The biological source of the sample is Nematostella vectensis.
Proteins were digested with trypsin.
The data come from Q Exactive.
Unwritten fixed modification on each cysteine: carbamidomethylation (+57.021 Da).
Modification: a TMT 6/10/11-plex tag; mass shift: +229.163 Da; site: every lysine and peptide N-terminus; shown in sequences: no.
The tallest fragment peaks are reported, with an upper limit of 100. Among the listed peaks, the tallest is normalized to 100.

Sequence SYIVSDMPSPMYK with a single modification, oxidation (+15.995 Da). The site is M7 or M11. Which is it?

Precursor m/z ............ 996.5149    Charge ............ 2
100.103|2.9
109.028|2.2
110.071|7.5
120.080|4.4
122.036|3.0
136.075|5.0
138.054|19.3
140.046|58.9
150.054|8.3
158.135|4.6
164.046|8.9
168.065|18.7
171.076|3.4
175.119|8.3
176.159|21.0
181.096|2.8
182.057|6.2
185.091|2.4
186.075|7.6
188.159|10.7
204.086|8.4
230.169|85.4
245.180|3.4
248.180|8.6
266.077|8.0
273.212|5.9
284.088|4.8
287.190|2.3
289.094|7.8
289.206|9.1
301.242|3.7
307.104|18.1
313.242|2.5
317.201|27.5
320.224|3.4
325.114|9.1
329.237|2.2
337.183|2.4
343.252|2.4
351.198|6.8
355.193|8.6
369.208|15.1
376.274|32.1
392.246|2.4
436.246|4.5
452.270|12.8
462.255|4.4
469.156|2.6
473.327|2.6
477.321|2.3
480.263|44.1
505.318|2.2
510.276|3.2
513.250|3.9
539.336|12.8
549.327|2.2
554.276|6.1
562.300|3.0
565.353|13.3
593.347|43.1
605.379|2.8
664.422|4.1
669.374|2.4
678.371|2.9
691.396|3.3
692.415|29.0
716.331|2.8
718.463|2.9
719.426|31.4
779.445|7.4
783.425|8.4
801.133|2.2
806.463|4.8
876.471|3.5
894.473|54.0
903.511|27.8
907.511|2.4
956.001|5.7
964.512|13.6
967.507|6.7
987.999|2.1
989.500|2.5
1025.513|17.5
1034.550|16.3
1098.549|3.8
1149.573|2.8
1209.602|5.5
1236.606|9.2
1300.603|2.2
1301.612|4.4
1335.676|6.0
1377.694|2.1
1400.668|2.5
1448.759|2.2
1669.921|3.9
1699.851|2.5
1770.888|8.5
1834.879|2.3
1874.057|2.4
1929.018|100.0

It is on M11, making the peptide SYIVSDMPSPM[Oxidation]YK. Putting the modification on M11 matches y4 at 783.425, y6 at 967.507 and b7 at 1025.513; putting it on M7 does not.

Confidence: 0.99
Peaks accounted for: [(136.075, "imm Y"), (230.169, "intact tag"), (289.206, "a1"), (317.201, "b1"), (376.274, "y1"), (452.270, "a2"), (462.255, "b2-H2O"), (480.263, "b2"), (539.336, "y2"), (565.353, "a3"), (593.347, "b3"), (664.422, "a4"), (692.415, "b4"), (719.426, "y4-CH4SO"), (779.445, "b5"), (783.425, "y4"), (806.463, "y5-CH4SO"), (876.471, "b6-H2O"), (894.473, "b6"), (903.511, "y6-CH4SO"), (964.512, "p-CH4SO^2"), (967.507, "y6"), (987.999, "p-NH3^2"), (1025.513, "b7"), (1034.550, "y7-CH4SO"), (1098.549, "y7"), (1149.573, "y8-CH4SO"), (1209.602, "b9"), (1236.606, "y9-CH4SO"), (1300.603, "y9"), (1335.676, "y10-CH4SO"), (1448.759, "y11-CH4SO")]